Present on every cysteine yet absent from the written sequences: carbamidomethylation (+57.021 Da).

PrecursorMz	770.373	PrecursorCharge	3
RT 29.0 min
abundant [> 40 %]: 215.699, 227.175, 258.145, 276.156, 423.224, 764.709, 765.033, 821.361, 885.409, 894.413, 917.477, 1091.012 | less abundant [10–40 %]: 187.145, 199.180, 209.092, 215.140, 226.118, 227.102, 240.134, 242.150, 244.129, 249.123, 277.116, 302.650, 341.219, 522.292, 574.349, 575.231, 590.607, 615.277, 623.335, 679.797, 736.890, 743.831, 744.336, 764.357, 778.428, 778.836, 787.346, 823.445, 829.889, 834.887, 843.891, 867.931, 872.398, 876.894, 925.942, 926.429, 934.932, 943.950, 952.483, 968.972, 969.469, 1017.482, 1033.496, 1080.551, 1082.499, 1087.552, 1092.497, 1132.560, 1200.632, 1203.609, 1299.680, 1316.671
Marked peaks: 423.224 = y3, 1091.012 = y18++, 258.145 = y2-H2O, 885.409 = b15-H2O++, 276.156 = y2, 894.413 = b15++, 764.709 = parent-NH3+++, 969.469 = y16++ iso1, 943.950 = b16++, 187.145 = internal LT-CO, 1033.496 = y17++, 843.891 = b14++, 522.292 = y4, 764.357 = parent-H2O+++, 934.932 = b16-H2O++, 968.972 = y16++, 615.277 = b10++, 1092.497 = b9, 1017.482 = b17++, 244.129 = b2, 575.231 = b5, 623.335 = y5, 226.118 = b2-H2O, 1082.499 = y18-NH3++, 736.890 = y12++, 227.102 = b2-NH3, 867.931 = y14++, 277.116 = internal FE, 744.336 = b12++ iso1, 787.346 = b13++, 778.836 = b13-NH3++, 743.831 = b12++, 249.123 = internal FE-CO, 1080.551 = y9, 823.445 = y7, 952.483 = y8, 834.887 = b14-H2O++, 1316.671 = y11, 215.140 = internal LT
Putative peptide: KDESDFDRVHQESLTVFEK
Probability correct: 0.99
Monoisotopic mass: 2308.0972 Da | Cleavages seen: 15 of 18 | Species: Echinococcus multilocularis | Observed mass: 2308.097 Da

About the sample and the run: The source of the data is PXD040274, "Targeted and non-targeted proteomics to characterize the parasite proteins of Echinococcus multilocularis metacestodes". The sample comes from Echinococcus multilocularis. Proteins were proteolysed with trypsin. For these spectra the fragmentation method was HCD.